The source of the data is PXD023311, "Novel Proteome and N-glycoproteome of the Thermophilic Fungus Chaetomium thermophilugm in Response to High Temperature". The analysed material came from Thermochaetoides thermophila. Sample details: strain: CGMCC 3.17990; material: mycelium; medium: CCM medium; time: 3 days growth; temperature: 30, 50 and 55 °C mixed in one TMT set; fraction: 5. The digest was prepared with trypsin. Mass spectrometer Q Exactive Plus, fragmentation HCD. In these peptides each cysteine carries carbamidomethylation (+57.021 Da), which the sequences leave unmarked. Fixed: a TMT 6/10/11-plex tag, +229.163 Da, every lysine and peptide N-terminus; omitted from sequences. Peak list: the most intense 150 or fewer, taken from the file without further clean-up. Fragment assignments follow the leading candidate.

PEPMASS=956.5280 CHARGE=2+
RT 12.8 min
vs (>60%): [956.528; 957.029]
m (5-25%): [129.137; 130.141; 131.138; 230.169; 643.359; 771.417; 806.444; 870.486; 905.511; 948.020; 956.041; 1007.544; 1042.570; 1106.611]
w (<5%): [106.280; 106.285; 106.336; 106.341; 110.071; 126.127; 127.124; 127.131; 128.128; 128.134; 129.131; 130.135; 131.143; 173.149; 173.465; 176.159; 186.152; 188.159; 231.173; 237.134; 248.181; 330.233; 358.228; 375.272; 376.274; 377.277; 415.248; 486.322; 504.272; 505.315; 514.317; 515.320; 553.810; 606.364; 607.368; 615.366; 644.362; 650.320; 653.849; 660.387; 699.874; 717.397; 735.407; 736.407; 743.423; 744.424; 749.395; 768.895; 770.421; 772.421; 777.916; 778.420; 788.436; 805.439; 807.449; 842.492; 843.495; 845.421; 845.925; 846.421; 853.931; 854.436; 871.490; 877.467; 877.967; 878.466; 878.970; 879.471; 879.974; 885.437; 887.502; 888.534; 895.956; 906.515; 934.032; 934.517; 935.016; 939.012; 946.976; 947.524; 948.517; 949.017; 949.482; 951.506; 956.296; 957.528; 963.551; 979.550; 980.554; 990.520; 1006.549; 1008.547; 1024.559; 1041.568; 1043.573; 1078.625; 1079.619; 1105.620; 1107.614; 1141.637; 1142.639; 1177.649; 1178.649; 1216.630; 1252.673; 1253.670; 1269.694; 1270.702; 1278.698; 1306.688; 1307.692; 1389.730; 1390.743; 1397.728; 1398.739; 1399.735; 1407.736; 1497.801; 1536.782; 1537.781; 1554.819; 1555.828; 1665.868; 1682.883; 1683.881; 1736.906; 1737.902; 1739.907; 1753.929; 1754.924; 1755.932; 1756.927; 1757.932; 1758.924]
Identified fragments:
110.071 → Imm-H
126.127 → reporter ion
127.124 → reporter ion
127.131 → reporter ion
128.128 → reporter ion
128.134 → reporter ion
129.131 → reporter ion
129.137 → reporter ion
130.135 → reporter ion
130.141 → reporter ion
131.138 → reporter ion
131.143 → reporter ion
230.169 → whole tag
231.173 → whole tag isotope
237.134 → internal VH
330.233 → a1
358.228 → b1
376.274 → y1
377.277 → y1 isotope
415.248 → b2
486.322 → a3
504.272 → b7++
505.315 → y2
514.317 → b3
515.320 → b3 isotope
553.810 → b8++
606.364 → y3
607.368 → y3 isotope
615.366 → a4
643.359 → b4
644.362 → b4 isotope
653.849 → b10++
699.874 → y10++
717.397 → y4-H2O
735.407 → y4
736.407 → y4 isotope
743.423 → a5
744.424 → a5 isotope
768.895 → b12++
771.417 → b5
772.421 → b5 isotope
777.916 → y12++
778.420 → y12++ isotope
788.436 → y5-H2O
806.444 → y5
807.449 → y5 isotope
842.492 → a6
843.495 → a6 isotope
870.486 → b6
871.490 → b6 isotope
887.502 → y6-H2O
905.511 → y6
906.515 → y6 isotope
947.524 → prec-H2O++
948.020 → prec-NH3++
948.517 → prec-NH3++ isotope
949.017 → prec-NH3++ 2nd isotope
956.528 → prec++
957.029 → prec++ isotope
957.528 → prec++ 2nd isotope
979.550 → a7
980.554 → a7 isotope
990.520 → b7-NH3
1007.544 → b7
1008.547 → b7 isotope
1024.559 → y7-H2O
1042.570 → y7
1043.573 → y7 isotope
1106.611 → b8
1107.614 → b8 isotope
1141.637 → y8
1142.639 → y8 isotope
1177.649 → b9
1178.649 → b9 isotope
1252.673 → y9-NH3
1253.670 → y9-NH3 isotope
1269.694 → y9
1270.702 → y9 isotope
1278.698 → a10
1306.688 → b10
1307.692 → b10 isotope
1389.730 → b11-H2O
1390.743 → b11-H2O isotope
1398.739 → y10
1399.735 → y10 isotope
1407.736 → b11
1497.801 → y11
1536.782 → b12
1537.781 → b12 isotope
1554.819 → y12
1555.828 → y12 isotope
Shortlist:
* QGVEQVHVAETEK (confidence 0.99)
PTMs: only the fixed ones
Error: -2.8 ppm
Bond coverage: 12 of 12
Species: Chaetomium thermophilum
Observed mass: 1911.041 Da